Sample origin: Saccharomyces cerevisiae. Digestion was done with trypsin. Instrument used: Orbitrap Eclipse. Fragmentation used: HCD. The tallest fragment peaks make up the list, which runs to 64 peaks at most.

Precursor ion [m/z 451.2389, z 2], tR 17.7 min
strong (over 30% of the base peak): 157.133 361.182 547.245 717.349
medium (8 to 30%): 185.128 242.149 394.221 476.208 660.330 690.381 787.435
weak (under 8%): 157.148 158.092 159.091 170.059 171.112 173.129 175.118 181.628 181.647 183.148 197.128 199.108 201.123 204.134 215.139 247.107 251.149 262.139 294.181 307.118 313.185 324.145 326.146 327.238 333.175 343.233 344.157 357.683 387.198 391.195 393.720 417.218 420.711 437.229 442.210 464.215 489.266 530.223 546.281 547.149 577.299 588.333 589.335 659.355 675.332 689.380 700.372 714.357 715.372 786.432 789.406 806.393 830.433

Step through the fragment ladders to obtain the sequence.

The precursor m/z of 451.2389 at charge 2+ translates to a neutral mass of 900.463 Da.

Reading from the C-terminal end, the y series starts at water plus a proton (19.018):
y1 175.118: +156.100 = R
y ion 361.182: +186.064 = perhaps W, or A + D, or E + G (order unknown)
y ion 476.208: +115.026 = D
y ion 547.245: +71.037 = A
y ion 660.330: +113.085 = L/I
y ion 717.349: +57.019 = G
y ion 830.433: +113.084 = L/I
Taking the last y ion from MH+ leaves 71.04 = A

From a start of one proton (1.007), the b ions read from the N-terminal end:
b2 185.128: +184.121 = perhaps A + L/I (order unknown)
b3 242.149: +57.021 = G

Together the steps give ALGLAD<gap 186.064>R, with each open stretch written as its mass. Each L may be isoleucine.

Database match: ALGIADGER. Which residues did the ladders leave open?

186.064 = GE (calculated 186.064)
The whole peptide comes to 900.466 Da, against 900.463 measured.

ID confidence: 99%
Assignments: 157.133 a2, 158.092 y1-NH3, 171.112 int. LG, 175.118 y1, 185.128 b2, 242.149 b3, 344.157 y3-NH3, 361.182 y3, 476.208 y4, 530.223 y5-NH3, 547.245 y5, 660.330 y6, 717.349 y7, 830.433 y8
Another precursor seems to contribute: WHIMEGK (2+, m/z 450.72): 204.134 y2, 324.145 b2, 333.175 y3, 437.229 b3, 464.215 y4, 577.299 y5, 714.357 y6